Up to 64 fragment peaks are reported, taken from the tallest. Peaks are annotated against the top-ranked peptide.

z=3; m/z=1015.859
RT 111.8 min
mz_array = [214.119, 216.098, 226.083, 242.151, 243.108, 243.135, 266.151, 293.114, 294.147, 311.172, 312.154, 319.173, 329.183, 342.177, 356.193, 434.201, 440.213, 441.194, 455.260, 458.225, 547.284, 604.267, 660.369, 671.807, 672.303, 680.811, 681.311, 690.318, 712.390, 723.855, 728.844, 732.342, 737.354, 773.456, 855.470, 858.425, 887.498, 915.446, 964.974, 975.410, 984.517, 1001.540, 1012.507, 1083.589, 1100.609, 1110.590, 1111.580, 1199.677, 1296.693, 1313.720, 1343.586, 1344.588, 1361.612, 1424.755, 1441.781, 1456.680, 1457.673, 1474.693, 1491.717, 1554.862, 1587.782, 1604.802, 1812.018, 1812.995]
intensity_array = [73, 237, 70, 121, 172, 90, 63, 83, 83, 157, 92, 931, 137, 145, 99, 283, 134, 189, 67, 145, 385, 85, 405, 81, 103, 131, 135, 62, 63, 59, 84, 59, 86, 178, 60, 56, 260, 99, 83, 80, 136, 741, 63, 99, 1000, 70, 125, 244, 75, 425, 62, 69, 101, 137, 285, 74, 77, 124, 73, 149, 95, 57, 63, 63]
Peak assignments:
mz,ion
319.173,y3
434.201,y4
547.284,y5
660.369,y6
773.456,y7
887.498,y8
1001.540,y9
1100.609,y10
1199.677,y11
1313.720,y12
1441.781,y13
1554.862,y14
1812.018,y17
216.098,b2
329.183,b3
458.225,b4
1491.717,b13
1604.802,b14
984.517,y9-17
1083.589,y10-17
1296.693,y12-17
1424.755,y13-17
712.390,y13-18^2
311.172,b3-18
312.154,b3-17
440.213,b4-18
604.267,b5-17
975.410,b8-17
1361.612,b12-17
680.811,b12-18^2
1474.693,b13-17
737.354,b13-18^2
1587.782,b14-17
858.425,b15-17^2
915.446,b16-17^2
964.974,b17-17^2
214.119,NV internal
242.151,IQ internal
243.108,NQ internal
243.135,LE internal
293.114,EY internal
342.177,QNV internal
356.193,IQN internal
455.260,IQNV internal
681.311,b12-18^2+i
First choice: QSLEYENQGK[Carbamidomethyl]GSIIQNVVNNLIIDGSR [75%]

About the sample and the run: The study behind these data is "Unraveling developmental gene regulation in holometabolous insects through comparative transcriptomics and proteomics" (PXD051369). Sample organism: Bombyx mori. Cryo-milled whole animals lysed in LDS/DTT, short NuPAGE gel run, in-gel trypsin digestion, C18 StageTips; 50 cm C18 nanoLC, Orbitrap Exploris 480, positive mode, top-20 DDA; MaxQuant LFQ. The peptides come from proteins digested with trypsin. Fragmentation by HCD; spectra measured on Orbitrap Exploris 480.